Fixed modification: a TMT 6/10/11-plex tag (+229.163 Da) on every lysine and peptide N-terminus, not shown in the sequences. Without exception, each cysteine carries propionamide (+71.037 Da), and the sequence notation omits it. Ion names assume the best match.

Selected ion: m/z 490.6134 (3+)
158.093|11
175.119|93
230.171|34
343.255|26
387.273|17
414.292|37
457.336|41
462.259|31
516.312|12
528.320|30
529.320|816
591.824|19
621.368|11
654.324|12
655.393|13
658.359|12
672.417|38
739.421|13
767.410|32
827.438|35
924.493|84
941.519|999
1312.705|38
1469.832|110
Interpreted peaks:
y_1 +R 175.119
y_3 +VL 387.273
y_4 +E 516.312
y_5 +R 672.417
y_8 +PGD 941.519
b_1 +L 343.255
b_2 +A 414.292
b_3 +D 529.320
b_9^2+ 591.824
y_1-NH3 158.093
y_5-NH3 655.393
y_7-NH3 827.438
y_8-NH3 924.493
y_8-H2O^2+ 462.259
p 1469.832
int PGDREV 654.324
intact tag 230.171
Top hit: LADPGDREVLR, 0.99
Mods: only the fixed ones
Elemental formula: C60[13C]4H109N18[15N]O20
Calculated monoisotopic mass: 1468.8201 Da
Precursor error: -1.2 ppm
Intensity explained: 93%
From protein: Phospholipid scramblase 3 (Plscr3, Q9JIZ9)
Location: 142-152
Neutral mass: 1468.818 Da
Order not shown by the fragments: P4-D6

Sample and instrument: This sample is of Mus musculus origin. The sample: material: brain myelin; mixed conditions: wild type and FA2H knockout at 6, 13 and 17 months. enzyme=trypsin. Instrument of acquisition: LTQ Orbitrap Velos. Processing: isotope clusters collapsed and converted to charge 1; other peaks left as measured.